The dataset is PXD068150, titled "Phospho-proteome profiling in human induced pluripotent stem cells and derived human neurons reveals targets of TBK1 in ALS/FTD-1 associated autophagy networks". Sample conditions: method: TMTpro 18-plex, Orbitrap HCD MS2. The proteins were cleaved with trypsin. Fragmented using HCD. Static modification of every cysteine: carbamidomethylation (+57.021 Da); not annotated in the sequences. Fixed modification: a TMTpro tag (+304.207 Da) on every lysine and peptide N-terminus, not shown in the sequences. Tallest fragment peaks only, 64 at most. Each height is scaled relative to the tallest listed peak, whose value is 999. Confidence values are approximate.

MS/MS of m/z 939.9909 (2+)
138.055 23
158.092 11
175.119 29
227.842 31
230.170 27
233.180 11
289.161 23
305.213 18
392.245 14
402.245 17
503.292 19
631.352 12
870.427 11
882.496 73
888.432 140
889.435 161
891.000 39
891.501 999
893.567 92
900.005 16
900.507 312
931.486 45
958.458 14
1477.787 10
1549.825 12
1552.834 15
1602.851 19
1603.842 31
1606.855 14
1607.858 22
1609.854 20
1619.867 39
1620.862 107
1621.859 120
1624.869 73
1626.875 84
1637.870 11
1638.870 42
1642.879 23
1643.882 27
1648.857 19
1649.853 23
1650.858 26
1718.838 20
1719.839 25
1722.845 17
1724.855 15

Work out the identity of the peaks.
175.119 → y1+ +R
289.161 → y3+ +GG
402.245 → y4+ +L
503.292 → y5+ +T
631.352 → y6+ +Q
888.432 → y8+ +PC
392.245 → b1+ +S
158.092 → y1-NH3+
870.427 → y8-H2O+
893.567 → b3-H3PO4+
891.000 → precursor-H3PO4++
305.213 → whole tag

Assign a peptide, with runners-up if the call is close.
SKS[Phospho]PCQTLGGR [very high, 99%]

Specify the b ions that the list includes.
b1.

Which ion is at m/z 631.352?
The identity of the m/z 631.352 peak is y6+: the last 6 residues (QTLGGR), charge 1+.